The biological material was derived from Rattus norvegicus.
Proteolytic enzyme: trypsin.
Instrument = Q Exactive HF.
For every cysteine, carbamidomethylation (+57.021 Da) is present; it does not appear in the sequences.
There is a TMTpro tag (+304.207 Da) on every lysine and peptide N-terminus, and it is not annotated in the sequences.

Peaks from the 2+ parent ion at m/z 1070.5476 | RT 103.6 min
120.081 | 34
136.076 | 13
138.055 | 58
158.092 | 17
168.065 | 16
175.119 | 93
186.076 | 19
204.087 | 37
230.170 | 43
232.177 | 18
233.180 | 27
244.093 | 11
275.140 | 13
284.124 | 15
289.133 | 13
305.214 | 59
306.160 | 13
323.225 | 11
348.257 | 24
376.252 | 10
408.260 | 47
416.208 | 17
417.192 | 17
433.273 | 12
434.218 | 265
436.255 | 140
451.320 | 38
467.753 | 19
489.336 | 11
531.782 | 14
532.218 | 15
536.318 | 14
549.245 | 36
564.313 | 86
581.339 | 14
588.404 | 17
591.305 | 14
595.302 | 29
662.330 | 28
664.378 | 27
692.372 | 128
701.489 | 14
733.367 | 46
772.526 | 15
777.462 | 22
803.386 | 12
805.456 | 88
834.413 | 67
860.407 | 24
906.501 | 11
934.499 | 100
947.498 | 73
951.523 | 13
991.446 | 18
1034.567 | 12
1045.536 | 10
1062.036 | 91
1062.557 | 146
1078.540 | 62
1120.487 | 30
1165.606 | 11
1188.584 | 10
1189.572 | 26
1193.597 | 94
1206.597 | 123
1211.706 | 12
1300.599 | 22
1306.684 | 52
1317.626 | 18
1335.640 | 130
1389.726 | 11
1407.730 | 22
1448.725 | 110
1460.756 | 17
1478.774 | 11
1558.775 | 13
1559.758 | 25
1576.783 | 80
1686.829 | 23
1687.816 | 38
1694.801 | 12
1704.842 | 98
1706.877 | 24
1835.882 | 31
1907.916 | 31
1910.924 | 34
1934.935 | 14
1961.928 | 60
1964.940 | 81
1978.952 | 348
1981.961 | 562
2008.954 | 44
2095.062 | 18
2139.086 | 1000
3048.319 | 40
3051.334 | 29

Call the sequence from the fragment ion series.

The precursor is at m/z 1070.5476, its charge is 2+, and its neutral mass is 2139.081 Da.

y series, read from the C-terminus, beginning at water plus a proton (19.018):
y1 175.119: +156.101 = R
y2 306.160: +131.041 = M
y3 434.218: +128.058 = Q
y4 549.245: +115.027 = D
y5 662.330: +113.085 = L/I
y6 733.367: +71.037 = A
y7 834.413: +101.046 = T
y8 947.498: +113.085 = L/I
y9 1078.540: +131.042 = M
y10 1206.597: +128.057 = Q
y11 1335.640: +129.043 = E
y12 1448.725: +113.085 = L/I
y13 1576.783: +128.058 = Q
y14 1704.842: +128.059 = Q
The whole peptide (MH+) lies 435.25 above the last y ion, matching M with the terminal +304.21

In the b series, reading runs from the N-terminus and begins at a proton (1.007):
b1 436.255: +435.248 = M with the terminal +304.21
b2 564.313: +128.058 = Q
b3 692.372: +128.059 = Q
b4 805.456: +113.084 = L/I
b5 934.499: +129.043 = E
b6 1062.557: +128.058 = Q
b7 1193.597: +131.040 = M
b8 1306.684: +113.087 = L/I
b9 1407.730: +101.046 = T
b10 1478.774: +71.044 = A
b12 1706.877: +228.103 = a gap, perhaps D + L/I, or E + V, or M + P, or N + N
Whole peptide (MH+, less water) minus the last b ion: 415.20 = a gap, left open

The sequence assigned to this spectrum is MQQLEQMLTALDQMR, and its computed mass is 2139.081 Da. The ladders do not distinguish L from I.

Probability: 0.99
Annotation: y_1-NH3 (158.092), y_1 (175.119), DQ internal (244.093), y_2-NH3 (289.133), cleaved tag (305.214), y_2 (306.160), a_1 (408.260), y_3-H2O (416.208), y_3-NH3 (417.192), y_3 (434.218), b_1 (436.255), y_4-NH3 (532.218), a_2 (536.318), y_4 (549.245), b_2 (564.313), y_5 (662.330), a_3 (664.378), b_3 (692.372), y_6 (733.367), a_4 (777.462), b_4 (805.456), y_7 (834.413), a_5 (906.501), b_5 (934.499), y_8 (947.498), a_6 (1034.567), b_6-NH3 (1045.536), precursor-NH3(2+) (1062.036), b_6 (1062.557), y_9 (1078.540), a_7 (1165.606), y_10-H2O (1188.584), y_10-NH3 (1189.572), b_7 (1193.597), y_10 (1206.597), b_8 (1306.684), y_11-H2O (1317.626), y_11 (1335.640), b_9-H2O (1389.726), b_9 (1407.730), y_12 (1448.725), b_10-H2O (1460.756), b_10 (1478.774), y_13-H2O (1558.775), y_13-NH3 (1559.758), y_13 (1576.783), y_14-H2O (1686.829), y_14-NH3 (1687.816), y_14 (1704.842), b_12 (1706.877)